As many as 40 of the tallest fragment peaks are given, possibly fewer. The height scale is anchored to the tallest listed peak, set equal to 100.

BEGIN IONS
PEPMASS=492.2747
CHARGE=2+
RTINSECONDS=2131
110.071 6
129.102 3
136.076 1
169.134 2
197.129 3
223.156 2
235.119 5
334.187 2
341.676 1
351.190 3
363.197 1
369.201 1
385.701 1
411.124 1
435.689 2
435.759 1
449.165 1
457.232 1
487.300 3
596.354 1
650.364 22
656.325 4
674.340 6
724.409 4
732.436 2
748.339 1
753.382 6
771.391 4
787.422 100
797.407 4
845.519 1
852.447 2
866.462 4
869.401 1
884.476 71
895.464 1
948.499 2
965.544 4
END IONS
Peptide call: VPHYRQAL
ID confidence: 0.99
Close rivals: none
Modified residues: none
Formula: C45H70N14O11
Theoretical neutral mass: 982.5348 Da
Error: -0.0 ppm
Backbone bonds with an ion: 5 of 7
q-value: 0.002
From protein: Casein kinase II subunit beta (CSNK2B, P67870)
Measured neutral mass: 982.535 Da
Order not shown by the fragments: R5-A7
Annotated peaks:
110.07  immonium H
136.08  immonium Y
169.13  a2+
197.13  b2+
235.12  int. PH
334.19  b3+
385.70  y6-NH3++
457.23  int. HYR
487.30  y4+
650.36  y5+
753.38  int. PHYRQA
787.42  y6+
852.45  b7+
884.48  y7+

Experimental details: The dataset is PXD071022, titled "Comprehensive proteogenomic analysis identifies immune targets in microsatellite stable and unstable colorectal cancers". This sample is of Homo sapiens origin. The sample: material: primary tumor tissue (colon); clinical group: colorectal adenocarcinoma; extract: HLA class I peptides (W6/32 immunoprecipitation). A protease was not used on the sample before the peptides were measured. Note that the instrument was Orbitrap Ascend.